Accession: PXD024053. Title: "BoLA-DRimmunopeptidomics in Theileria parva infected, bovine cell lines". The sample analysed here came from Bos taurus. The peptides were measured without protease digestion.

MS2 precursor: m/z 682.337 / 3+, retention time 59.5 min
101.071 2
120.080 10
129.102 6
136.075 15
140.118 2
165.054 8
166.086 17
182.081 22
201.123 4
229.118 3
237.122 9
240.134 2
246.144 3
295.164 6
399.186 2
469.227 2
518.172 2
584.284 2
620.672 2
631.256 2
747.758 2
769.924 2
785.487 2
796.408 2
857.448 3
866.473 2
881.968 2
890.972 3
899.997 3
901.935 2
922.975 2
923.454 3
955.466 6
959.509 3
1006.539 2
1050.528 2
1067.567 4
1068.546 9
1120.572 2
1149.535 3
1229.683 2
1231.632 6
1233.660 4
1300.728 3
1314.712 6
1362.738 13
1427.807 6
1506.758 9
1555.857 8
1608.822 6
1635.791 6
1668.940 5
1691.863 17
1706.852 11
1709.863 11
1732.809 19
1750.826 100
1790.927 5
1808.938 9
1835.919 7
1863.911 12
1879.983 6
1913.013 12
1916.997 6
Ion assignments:
m/z 182.081: y1 +Y
m/z 295.164: y2 +I
m/z 1006.539: b8
m/z 1120.572: b9 +N
m/z 1233.660: b10 +L
m/z 1506.758: b13 +GTD
m/z 1635.791: b14 +E
m/z 1750.826: b15 +D
m/z 1863.911: b16 +I
m/z 240.134: b2-H2O
m/z 584.284: b5-H2O
m/z 1732.809: b15-H2O
m/z 923.454: b16-H2O++
m/z 1835.919: a16
m/z 201.123: int(DI-CO)
m/z 229.118: int(DI)
m/z 136.075: imm Y
Potential peptides:
1) EKNMVKYLNLGTDEDIY | 0.90
Modified residues: none
Monoisotopic mass: 2043.9823 Da
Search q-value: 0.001
Precursor neutral mass: 2043.989 Da
Order taken from the database: E1-L8, G11-D13